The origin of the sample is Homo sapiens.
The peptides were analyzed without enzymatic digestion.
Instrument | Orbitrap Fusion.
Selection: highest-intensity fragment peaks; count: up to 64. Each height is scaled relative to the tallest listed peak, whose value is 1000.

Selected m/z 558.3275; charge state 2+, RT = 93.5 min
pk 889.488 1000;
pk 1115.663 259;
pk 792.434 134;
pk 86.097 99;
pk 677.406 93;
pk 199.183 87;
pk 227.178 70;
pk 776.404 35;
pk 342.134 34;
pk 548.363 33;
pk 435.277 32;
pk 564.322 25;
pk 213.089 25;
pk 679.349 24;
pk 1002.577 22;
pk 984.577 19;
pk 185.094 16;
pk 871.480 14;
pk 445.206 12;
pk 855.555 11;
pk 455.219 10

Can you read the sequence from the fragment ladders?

Charge 2+ and m/z 558.3275 put the neutral mass of the precursor at 1114.640 Da.

We read the y series from the C-terminus, starting from water plus a proton (19.018):
y(n) 435.277: +416.259 = a stretch of undetermined residues
y(n) 548.363: +113.086 = L/I
y(n) 677.406: +129.043 = E
y(n) 792.434: +115.028 = D
y(n) 889.488: +97.054 = P
y(n) 1002.577: +113.089 = L/I
The last y ion falls 113.07 short of MH+, which corresponds to L/I

From these steps alone: LLPDEL[416.259]. Each L may be isoleucine.

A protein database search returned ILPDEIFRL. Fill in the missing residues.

416.259 = FRL (calculated 416.254)
Calculated mass 1114.639 Da; observed 1114.640 Da.

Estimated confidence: confident, 98%
Interpreted peaks: {"889.49": "y7", "1115.66": "precursor", "792.43": "y6", "86.10": "L/I immonium", "677.41": "y5", "199.18": "a2", "227.18": "b2", "342.13": "internal PDE", "548.36": "y4", "435.28": "y3", "213.09": "internal PD", "1002.58": "y8", "185.09": "internal PD-CO", "871.48": "y7-H2O", "455.22": "internal LPDE"}